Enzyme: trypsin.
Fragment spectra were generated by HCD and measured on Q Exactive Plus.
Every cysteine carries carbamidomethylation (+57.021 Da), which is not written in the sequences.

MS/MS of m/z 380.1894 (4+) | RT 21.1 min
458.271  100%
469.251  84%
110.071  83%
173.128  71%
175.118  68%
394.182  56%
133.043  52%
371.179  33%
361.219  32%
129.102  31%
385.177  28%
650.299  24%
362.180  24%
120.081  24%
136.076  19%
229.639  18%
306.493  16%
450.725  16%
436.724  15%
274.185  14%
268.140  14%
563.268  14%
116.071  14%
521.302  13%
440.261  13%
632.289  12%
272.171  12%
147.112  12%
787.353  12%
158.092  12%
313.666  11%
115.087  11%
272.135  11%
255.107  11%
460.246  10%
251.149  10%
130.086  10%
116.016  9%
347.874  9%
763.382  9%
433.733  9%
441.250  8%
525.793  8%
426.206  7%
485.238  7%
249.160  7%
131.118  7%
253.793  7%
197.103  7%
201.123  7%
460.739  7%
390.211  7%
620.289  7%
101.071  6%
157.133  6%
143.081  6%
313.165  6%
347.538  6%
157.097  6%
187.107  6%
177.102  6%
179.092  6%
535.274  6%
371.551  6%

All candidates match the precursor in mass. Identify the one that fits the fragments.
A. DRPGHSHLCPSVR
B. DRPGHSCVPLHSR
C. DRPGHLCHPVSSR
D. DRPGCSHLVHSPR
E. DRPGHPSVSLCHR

Selected: A, DRPGHSHLCPSVR. Ion matches (b and y): 12 for A, 5 for B, 4 for C, 4 for D and 4 for E.

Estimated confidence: secure, 99%
Identified fragments:
110.071 → imm H
133.043 → imm C(cam)
158.092 → y1-NH3
175.118 → y1
187.107 → internal-SV
229.639 → y4^2+
251.149 → internal-HL
255.107 → b2-NH3
272.135 → b2
274.185 → y2
361.219 → y3
385.177 → b7-H2O^2+
394.182 → b7^2+
426.206 → b4
440.261 → y4-H2O
450.725 → b8^2+
458.271 → y4
535.274 → a5
563.268 → b5
632.289 → b6-H2O
650.299 → b6
787.353 → b7